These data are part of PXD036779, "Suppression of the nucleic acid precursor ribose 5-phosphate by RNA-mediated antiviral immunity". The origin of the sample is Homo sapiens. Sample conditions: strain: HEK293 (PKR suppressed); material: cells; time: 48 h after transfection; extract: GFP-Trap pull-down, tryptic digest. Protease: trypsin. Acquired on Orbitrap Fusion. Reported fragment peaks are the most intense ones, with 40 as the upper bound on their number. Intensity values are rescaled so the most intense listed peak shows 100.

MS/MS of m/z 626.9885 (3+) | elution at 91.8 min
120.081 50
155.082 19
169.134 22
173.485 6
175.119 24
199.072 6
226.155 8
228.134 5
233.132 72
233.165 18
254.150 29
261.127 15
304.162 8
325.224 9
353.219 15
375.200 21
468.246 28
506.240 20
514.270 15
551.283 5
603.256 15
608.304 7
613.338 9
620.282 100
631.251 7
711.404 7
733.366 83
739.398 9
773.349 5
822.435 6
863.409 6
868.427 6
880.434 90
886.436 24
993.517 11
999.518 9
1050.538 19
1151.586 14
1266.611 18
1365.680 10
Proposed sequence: M[+15.9949]IPGVVDTGLFINMAER
Conf.: almost certain
Theoretical neutral mass: 1877.9379 Da
Error: +3.0 ppm
Share of listed intensity explained: 87%
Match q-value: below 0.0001
Source protein: Ribose-5-phosphate isomerase (RPIA, P49247)
Location: 277-293
Neutral mass: 1877.944 Da
Stretches of unproven order: M1-I2, P3-V5
Assigned peaks: 120.081 -> imm F; 155.082 -> int(PG); 175.119 -> y(1); 228.134 -> int(IN); 233.132 -> a(2); 254.150 -> int(PGV); 261.127 -> b(2); 304.162 -> y(2); 353.219 -> int(PGVV); 375.200 -> y(3); 468.246 -> int(PGVVD); 506.240 -> y(4); 514.270 -> b(5); 603.256 -> y(5)-NH3; 613.338 -> b(6); 620.282 -> y(5); 733.366 -> y(6); 822.435 -> b(9)-CH4SO; 863.409 -> y(7)-NH3; 868.427 -> b(9)-H2O; 880.434 -> y(7); 886.436 -> b(9); 993.517 -> y(8); 999.518 -> b(10); 1050.538 -> y(9); 1151.586 -> y(10); 1266.611 -> y(11); 1365.680 -> y(12)